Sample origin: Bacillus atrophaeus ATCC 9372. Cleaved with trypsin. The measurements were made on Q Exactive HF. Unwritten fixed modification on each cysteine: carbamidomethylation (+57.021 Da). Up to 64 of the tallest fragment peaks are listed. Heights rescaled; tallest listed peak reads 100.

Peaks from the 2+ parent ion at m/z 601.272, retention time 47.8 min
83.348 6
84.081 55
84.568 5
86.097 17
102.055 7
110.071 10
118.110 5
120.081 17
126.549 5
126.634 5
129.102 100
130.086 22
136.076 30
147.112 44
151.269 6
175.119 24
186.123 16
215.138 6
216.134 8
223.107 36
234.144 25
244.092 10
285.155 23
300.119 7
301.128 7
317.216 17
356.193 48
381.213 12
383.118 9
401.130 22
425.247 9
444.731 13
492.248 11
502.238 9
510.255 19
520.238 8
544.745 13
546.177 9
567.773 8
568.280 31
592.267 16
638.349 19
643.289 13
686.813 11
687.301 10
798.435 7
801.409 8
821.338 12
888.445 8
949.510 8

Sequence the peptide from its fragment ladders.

With m/z 601.272 and charge 2+, the precursor has a neutral mass of 1200.529 Da.

The y ladder begins at 19.018 (water plus a proton) and is read from the C-terminus:
y1 147.112: +128.094 = K
y2 234.144: +87.032 = S
y3 381.213: +147.069 = F
y4 510.255: +129.042 = E
y5 638.349: +128.094 = K
y6 801.409: +163.060 = Y
y7 888.445: +87.036 = S
Gap from the last y ion to MH+: 313.09 = a stretch of undetermined residues

We read the b series from the N-terminus, starting from a proton (1.007):
b 401.130: +400.123 = a stretch of undetermined residues
b 821.338: +420.208 = a stretch of undetermined residues
Between the last b ion and the whole peptide (MH+ - H2O): 362.19 = a stretch of undetermined residues

What the steps support is [gap 313.09]SYKEFSK; they leave the rest open.

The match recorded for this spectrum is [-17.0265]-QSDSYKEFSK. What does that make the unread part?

Gap 313.09 -> [-17.0265]-QSD (313.091)
Its calculated mass is 1200.530 Da, and the precursor gives 1200.529.

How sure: confident
Assigned peaks: y1 = 147.112, y2 = 234.144, y3 = 381.213, y4 = 510.255, y5 = 638.349, y6 = 801.409, y7 = 888.445, y8++ = 502.238, b4 = 401.130, b7 = 821.338, y1-H2O = 129.102, y1-NH3 = 130.086, y2-H2O = 216.134, y4-H2O = 492.248, b4-H2O = 383.118, b5-H2O = 546.177, parent-H2O++ = 592.267, immonium K-NH3 = 84.081, immonium E = 102.055, immonium F = 120.081, immonium Y = 136.076